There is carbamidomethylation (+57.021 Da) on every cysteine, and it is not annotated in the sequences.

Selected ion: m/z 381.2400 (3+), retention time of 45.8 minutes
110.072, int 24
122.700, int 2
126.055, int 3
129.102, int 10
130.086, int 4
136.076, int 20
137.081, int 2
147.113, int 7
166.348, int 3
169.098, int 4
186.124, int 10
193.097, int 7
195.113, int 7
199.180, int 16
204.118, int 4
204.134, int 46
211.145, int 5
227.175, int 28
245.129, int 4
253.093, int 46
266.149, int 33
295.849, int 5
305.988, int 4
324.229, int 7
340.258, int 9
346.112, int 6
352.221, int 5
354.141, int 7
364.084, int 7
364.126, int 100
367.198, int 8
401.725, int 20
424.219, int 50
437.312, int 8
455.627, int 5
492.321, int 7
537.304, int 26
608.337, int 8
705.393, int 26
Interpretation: LIIPPALGYGK
Confidence: 99%
Next best: n/a
Modifications: none
Theoretical neutral mass: 1140.6907 Da
Share of listed intensity explained: 60%
Bond coverage: 9 of 10
Source protein: Peptidyl-prolyl cis-trans isomerase FKBP14 (FKBP14, Q9NWM8)
Position in protein: 103-113
Protein's organism: Homo sapiens
Fragment ions: 129.102 (y1-H2O); 130.086 (y1-NH3); 136.076 (imm(Y)); 137.081 (imm(Y)+i); 147.113 (y1); 169.098 (internal PA); 186.124 (y2-H2O); 195.113 (internal PP); 199.180 (a2); 204.134 (y2); 211.145 (internal IP); 227.175 (b2); 266.149 (internal PPA); 324.229 (internal IIP); 340.258 (b3); 367.198 (y3); 401.725 (y8^2); 424.219 (y4); 437.312 (b4); 537.304 (y5); 608.337 (y6); 705.393 (y7)

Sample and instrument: Biological source: Homo sapiens. Peptides were produced with trypsin as the protease. Spectra were acquired by HCD fragmentation.